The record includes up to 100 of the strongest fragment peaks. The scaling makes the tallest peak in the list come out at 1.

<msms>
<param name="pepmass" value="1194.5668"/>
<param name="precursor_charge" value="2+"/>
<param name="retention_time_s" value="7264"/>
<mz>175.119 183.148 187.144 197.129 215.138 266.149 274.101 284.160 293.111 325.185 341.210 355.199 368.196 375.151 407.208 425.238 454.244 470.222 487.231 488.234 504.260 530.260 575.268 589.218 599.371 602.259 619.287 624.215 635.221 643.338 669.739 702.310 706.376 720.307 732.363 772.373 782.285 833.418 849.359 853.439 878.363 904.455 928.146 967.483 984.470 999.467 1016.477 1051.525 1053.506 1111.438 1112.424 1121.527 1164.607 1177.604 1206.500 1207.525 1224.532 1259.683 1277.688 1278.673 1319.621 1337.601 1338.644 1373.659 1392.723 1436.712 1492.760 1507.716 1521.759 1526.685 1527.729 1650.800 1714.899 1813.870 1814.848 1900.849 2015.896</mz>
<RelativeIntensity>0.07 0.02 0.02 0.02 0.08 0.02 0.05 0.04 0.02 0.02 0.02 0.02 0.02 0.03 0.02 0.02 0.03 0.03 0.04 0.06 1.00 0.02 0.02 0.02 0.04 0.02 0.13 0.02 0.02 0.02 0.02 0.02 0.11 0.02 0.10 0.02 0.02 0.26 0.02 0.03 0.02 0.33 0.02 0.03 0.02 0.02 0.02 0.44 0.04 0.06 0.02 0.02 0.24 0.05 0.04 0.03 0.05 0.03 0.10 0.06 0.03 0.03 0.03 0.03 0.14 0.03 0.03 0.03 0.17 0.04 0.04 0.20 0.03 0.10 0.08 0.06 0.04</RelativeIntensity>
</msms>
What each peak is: 504.26 [y4], 1051.53 [y9], 904.46 [y8], 833.42 [y7], 1164.61 [y10], 1650.80 [y14], 1521.76 [y13], 1392.72 [y12], 619.29 [y5], 1277.69 [y11], 732.36 [y6], 1813.87 [y15], 215.14 [b2], 175.12 [y1], 1111.44 [b10], 488.23 [b5], 1224.53 [b11], 274.10 [internal SAD], 1206.50 [b11-H2O], 284.16 [b3-H2O], 487.23 [y4-NH3], 470.22 [b5-H2O], 1259.68 [y11-H2O], 1337.60 [b12], 375.15 [internal TSAD], 187.14 [a2], 849.36 [b8-H2O], 355.20 [b4-H2O], 407.21 [y3], 197.13 [b2-H2O], 293.11 [internal YE], 999.47 [y17-H2O++], 575.27 [b6], 602.26 [y5-NH3]
First choice: LTSADSYEEDLLFATLDPMTR
Assignment confidence: very strong, 99%
PTMs: none | Intensity explained: 75% | Species: Bacillus atrophaeus | Observed mass: 2387.119 Da | Residues whose order the peaks leave open: L1-T2, S3-D5, M19-T20

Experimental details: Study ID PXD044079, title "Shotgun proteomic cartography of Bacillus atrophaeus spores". The sample was taken from Bacillus atrophaeus ATCC 9372. Conditions of this sample: strain: ATCC 9372; material: spores; extract: SDS-PAGE single band, trypsin digest. Protein cleavage by trypsin. The mass spectrometer used for acquisition was Q Exactive HF.